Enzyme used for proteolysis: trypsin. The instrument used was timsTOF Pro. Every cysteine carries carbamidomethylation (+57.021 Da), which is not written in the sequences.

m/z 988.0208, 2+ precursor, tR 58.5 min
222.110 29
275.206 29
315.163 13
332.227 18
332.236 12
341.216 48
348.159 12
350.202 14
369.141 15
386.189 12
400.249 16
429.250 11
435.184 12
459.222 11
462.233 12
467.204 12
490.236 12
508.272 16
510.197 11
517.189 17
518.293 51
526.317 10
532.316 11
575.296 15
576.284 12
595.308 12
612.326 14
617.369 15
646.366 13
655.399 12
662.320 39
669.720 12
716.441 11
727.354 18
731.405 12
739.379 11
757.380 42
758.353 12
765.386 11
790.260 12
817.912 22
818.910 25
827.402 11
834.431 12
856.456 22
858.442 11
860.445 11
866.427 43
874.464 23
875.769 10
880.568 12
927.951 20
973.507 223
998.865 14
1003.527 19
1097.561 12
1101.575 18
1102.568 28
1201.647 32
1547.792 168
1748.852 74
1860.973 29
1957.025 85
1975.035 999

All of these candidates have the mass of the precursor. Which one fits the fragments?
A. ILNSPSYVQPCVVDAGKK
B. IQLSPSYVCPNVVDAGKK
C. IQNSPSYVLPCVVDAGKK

Option A. b and y ions matched to peaks: 13 for A, 5 for B and 6 for C.

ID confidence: confident
Interpreted peaks:
275.206 → y_2
332.227 → y_3
518.293 → y_5
617.369 → y_6
716.441 → y_7
973.507 → y_9
1101.575 → y_10
1547.792 → y_14
817.912 → y_15++
1748.852 → y_16
341.216 → b_3
612.326 → b_6
874.464 → b_8
858.442 → y_8-H2O
765.386 → y_14-H2O++
866.427 → y_16-NH3++
508.272 → b_5-NH3
595.308 → b_6-NH3
757.380 → b_7-H2O
856.456 → b_8-H2O
1975.035 → parent
315.163 → int(LNS)
435.184 → int(SPSY)